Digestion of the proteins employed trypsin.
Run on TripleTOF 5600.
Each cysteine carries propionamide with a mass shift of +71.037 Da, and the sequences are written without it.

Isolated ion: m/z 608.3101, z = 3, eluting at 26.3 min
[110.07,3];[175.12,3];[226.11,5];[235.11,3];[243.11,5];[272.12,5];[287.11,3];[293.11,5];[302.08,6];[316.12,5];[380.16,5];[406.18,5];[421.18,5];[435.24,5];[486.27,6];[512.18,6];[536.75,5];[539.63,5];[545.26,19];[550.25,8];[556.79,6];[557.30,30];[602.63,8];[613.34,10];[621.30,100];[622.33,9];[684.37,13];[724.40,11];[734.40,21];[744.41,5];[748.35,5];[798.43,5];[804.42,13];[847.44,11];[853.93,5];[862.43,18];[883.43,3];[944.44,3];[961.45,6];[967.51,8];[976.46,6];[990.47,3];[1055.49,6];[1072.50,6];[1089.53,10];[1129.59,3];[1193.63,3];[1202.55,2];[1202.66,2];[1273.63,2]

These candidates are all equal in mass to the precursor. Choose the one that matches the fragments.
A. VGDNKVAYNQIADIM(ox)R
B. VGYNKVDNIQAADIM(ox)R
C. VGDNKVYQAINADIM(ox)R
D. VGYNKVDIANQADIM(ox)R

Candidate A: VGDNKVAYNQIADIM(ox)R. Matched b and y ions stand at 12 for A, 6 for B, 8 for C and 6 for D.

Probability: 99%
Assigned peaks: y(1) = 175.12, int NQ = 243.11, b(3) = 272.12, y(3) = 435.24, b(10)-NH3++ = 536.75, b(10)++ = 545.26, y(4) = 550.25, y(5)-CH4SO = 557.30, precursor-NH3+++ = 602.63, b(6) = 613.34, y(5) = 621.30, b(7) = 684.37, b(8) = 847.44, y(7) = 862.43, b(9)-NH3 = 944.44, b(9) = 961.45, b(10)-NH3 = 1072.50, b(10) = 1089.53, b(12) = 1273.63